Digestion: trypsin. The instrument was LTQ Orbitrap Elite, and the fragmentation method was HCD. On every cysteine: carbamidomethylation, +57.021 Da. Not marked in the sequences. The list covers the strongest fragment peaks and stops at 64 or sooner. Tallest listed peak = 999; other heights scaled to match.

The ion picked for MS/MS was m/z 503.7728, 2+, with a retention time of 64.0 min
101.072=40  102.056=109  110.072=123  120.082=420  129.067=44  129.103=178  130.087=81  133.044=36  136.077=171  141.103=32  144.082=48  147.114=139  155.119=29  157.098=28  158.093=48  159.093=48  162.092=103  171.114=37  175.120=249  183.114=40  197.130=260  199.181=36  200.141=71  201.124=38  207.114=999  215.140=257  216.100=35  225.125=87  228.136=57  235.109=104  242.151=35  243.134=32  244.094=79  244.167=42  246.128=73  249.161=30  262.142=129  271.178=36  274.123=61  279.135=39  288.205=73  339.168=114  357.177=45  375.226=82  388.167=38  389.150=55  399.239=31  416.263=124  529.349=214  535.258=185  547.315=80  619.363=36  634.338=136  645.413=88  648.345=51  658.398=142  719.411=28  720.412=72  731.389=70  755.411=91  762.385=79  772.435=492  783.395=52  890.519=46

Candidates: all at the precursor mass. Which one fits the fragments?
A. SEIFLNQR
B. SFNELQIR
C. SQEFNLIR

Chosen: B (SFNELQIR). Tally of matched b and y ions: 1 for A, 7 for B and 3 for C.

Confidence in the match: 99%
Matched peaks: [(175.120, "y1 +R"), (288.205, "y2 +I"), (416.263, "y3 +Q"), (529.349, "y4 +L"), (658.398, "y5 +E"), (772.435, "y6 +N"), (235.109, "b2 +SF"), (158.093, "y1-NH3"), (271.178, "y2-NH3"), (399.239, "y3-NH3"), (755.411, "y6-NH3"), (207.114, "a2"), (216.100, "int NE-CO"), (242.151, "int LQ"), (244.094, "int NE"), (101.072, "imm. Q"), (102.056, "imm. E"), (120.082, "imm. F")]
Likely interfering peptide: ELNICLDK (2+), giving y1 147.114, b2 243.134, y2 262.142, b3 357.177, y3 375.226, y4 535.258, y5 648.345, y6 762.385